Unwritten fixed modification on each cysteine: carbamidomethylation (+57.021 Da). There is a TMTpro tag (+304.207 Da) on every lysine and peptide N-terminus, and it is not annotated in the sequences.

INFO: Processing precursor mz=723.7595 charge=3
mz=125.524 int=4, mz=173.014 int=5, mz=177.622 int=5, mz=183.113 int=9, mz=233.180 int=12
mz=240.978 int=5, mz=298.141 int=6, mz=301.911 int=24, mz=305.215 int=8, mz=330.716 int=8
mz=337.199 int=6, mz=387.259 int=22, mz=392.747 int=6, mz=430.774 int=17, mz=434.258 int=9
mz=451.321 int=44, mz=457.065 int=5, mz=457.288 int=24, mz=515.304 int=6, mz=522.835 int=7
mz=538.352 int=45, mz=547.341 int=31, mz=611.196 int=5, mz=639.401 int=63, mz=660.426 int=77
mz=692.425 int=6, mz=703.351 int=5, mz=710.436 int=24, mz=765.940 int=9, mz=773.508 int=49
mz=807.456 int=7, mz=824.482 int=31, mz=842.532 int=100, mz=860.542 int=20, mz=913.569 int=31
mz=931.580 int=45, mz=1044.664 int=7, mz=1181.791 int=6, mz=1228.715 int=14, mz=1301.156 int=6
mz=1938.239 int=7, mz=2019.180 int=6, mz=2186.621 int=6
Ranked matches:
- ELLLSAIDSVNATSK (confident)
Chemical formula: C83[13C]14H167N19[15N]4O31
Theoretical neutral mass: 2168.2549 Da
Error: +0.8 ppm
Explained intensity: 74%
Measured neutral mass: 2168.257 Da
Residues the ladder does not order: D8-V10
Fragment annotation: 842.532 b5-H2O, 660.426 b3, 639.401 y3, 773.508 b4, 931.580 b6, 538.352 y2, 451.321 y1, 824.482 y5, 547.341 b2, 913.569 b6-H2O, 710.436 y4, 860.542 b5, 1228.715 b9-H2O, 434.258 b1, 305.215 cleaved tag, 1044.664 b7, 807.456 y5-NH3, 692.425 y4-H2O

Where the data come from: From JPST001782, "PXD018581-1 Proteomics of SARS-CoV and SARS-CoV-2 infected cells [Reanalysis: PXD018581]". The protease here was trypsin. The mass spectrometer used for acquisition was Q Exactive HF-X.